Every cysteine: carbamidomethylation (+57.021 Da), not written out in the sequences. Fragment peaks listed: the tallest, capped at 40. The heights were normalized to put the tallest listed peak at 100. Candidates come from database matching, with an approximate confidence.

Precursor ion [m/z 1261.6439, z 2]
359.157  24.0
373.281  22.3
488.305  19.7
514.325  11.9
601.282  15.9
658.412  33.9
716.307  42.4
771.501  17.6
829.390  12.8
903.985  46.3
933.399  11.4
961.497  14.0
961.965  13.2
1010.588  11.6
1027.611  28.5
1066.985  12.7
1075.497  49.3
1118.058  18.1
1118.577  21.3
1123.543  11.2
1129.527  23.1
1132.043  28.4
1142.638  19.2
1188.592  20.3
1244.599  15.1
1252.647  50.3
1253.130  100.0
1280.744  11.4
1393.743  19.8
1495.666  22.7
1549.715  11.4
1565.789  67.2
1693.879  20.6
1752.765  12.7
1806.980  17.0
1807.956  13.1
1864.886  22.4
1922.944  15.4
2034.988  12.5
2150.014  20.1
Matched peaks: 1253.130 precursor-NH3^2+, 1565.789 y14, 1252.647 precursor-H2O^2+, 1075.497 b20^2+, 903.985 y16^2+, 716.307 b7, 658.412 y6, 1027.611 y9, 1132.043 b21^2+, 359.157 b4, 1129.527 b11, 1495.666 b14, 1864.886 b17, 373.281 y3, 1693.879 y15, 1188.592 b22^2+, 2150.014 b20, 1393.743 y12, 488.305 y4, 1142.638 y10, 771.501 y7, 1806.980 y16, 601.282 b6, 961.497 y17^2+, 829.390 b8, 1066.985 b20-NH3^2+, 2034.988 b19, 1010.588 y9-NH3, 1123.543 b21-NH3^2+
Match: ASEALEDLKGDNHDQQLGIDIIK (confidence 99%)
Elemental formula: C107H176N30O40
Calculated monoisotopic mass: 2521.2660 Da
Precursor error: +2.9 ppm
Backbone bonds with an ion: 14 of 22
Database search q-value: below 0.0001
Protein's organism: Aquifex aeolicus
Neutral mass: 2521.273 Da

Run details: This sample is of Aquifex aeolicus origin. Experimental condition: strain: VF5; material: cells; medium: SME mineral medium with thiosulfate under H2/CO2; time: late exponential phase; extract: total protein extract (5% SDS), S-Trap digestion. Enzyme: trypsin. Fragmentation by HCD; spectra measured on Q Exactive.